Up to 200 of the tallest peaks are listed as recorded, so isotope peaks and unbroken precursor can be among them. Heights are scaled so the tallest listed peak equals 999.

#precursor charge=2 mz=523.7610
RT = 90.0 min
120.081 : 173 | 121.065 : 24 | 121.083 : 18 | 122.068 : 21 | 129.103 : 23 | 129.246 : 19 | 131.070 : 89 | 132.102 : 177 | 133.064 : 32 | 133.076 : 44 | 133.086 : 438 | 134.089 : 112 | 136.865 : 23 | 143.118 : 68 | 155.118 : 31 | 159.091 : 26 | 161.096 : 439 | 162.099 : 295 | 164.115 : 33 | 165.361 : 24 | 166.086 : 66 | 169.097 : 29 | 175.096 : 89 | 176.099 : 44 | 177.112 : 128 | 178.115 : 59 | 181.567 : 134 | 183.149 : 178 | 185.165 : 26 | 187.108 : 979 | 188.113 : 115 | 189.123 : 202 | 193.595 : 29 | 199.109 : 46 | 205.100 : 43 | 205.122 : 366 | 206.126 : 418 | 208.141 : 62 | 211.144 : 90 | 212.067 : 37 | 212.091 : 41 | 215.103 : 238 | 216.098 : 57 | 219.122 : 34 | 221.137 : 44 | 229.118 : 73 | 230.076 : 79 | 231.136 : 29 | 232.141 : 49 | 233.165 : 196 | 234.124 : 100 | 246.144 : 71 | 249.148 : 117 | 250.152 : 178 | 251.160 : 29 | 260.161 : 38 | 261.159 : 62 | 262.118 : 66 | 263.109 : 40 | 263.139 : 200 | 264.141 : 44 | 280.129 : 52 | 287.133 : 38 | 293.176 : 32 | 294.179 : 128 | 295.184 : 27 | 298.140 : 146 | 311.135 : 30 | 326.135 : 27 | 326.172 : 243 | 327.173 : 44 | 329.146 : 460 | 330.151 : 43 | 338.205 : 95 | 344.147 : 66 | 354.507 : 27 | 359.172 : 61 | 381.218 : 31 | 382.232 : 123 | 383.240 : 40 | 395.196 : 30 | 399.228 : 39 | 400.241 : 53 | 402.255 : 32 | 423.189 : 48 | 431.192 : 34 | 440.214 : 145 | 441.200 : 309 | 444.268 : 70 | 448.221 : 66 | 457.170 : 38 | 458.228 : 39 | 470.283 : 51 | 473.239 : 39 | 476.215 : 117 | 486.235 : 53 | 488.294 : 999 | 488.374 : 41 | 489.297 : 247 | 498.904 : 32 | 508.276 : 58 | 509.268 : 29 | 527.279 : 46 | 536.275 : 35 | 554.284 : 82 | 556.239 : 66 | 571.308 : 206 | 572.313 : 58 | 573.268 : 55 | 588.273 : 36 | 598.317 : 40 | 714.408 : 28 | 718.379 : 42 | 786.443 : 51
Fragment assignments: y1 +L = 132.102, y2 +N = 246.144, y5 +PID = 571.308, y6 +F = 718.379, b2 +DV = 215.103, b3 +N = 329.146, b4 +F = 476.215, b5 +P = 573.268, y2-NH3 = 229.118, y3-NH3 = 344.147, y5-NH3 = 554.284, b3-H2O = 311.135, b5-NH3 = 556.239, a2 = 187.108, a4 = 448.221, int PID = 326.172, int NFP = 359.172, int PIDN = 440.214, int FPID = 473.239, F immonium = 120.081, F immonium isotope = 121.083, a2 isotope = 188.113, int PID isotope = 327.173, b3 isotope = 330.151, y5 isotope = 572.313
Ranked matches: {"DVNFPIDNL": "99%"}
Modified residues: none
Formula: C47H71N11O16
Error: -0.6 ppm
Intensity explained: 30%
Bond coverage: 6 of 8
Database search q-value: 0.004
Protein match: Sodium/potassium-transporting ATPase subunit alpha-1 (ATP1A1, P05023)
Position in protein: 575-583
Protein's organism: Homo sapiens
Observed mass: 1045.507 Da
Specificity: one end was not made by the enzyme

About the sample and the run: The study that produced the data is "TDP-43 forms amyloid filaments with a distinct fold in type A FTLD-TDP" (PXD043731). Source species: Homo sapiens. The sample was digested using chymotrypsin. The mass spectrometer used was Orbitrap Eclipse, with HCD as the fragmentation method.